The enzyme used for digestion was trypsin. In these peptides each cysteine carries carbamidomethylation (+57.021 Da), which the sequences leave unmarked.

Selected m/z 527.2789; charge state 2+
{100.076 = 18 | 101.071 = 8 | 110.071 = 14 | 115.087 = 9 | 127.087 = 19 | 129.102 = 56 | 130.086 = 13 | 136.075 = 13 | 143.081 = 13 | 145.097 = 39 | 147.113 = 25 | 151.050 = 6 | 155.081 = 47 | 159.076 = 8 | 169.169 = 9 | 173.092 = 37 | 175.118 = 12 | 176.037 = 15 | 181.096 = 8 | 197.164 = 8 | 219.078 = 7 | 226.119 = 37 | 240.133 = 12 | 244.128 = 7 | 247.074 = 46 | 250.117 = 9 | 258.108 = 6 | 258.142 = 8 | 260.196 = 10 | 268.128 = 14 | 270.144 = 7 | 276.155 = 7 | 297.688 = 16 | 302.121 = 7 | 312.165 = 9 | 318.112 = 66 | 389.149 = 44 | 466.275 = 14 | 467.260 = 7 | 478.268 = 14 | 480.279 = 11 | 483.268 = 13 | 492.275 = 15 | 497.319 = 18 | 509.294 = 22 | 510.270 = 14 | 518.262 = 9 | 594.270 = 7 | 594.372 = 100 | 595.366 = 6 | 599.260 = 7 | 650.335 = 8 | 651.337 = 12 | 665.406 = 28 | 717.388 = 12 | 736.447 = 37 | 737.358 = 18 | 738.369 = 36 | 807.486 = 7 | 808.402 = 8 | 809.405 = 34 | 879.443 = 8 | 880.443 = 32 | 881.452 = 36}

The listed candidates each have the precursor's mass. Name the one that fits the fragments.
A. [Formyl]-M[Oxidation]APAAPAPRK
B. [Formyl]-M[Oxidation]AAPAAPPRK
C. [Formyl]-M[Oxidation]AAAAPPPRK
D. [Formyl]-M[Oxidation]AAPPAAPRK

Answer: C

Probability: 0.90
Assignments:
129.102,y1-H2O
130.086,y1-NH3
147.113,y1
176.037,b1
219.078,a2
240.133,internal AAP
247.074,b2
297.688,y5²⁺
318.112,b3
389.149,b4
497.319,y4
594.372,y5
665.406,y6
736.447,y7
807.486,y8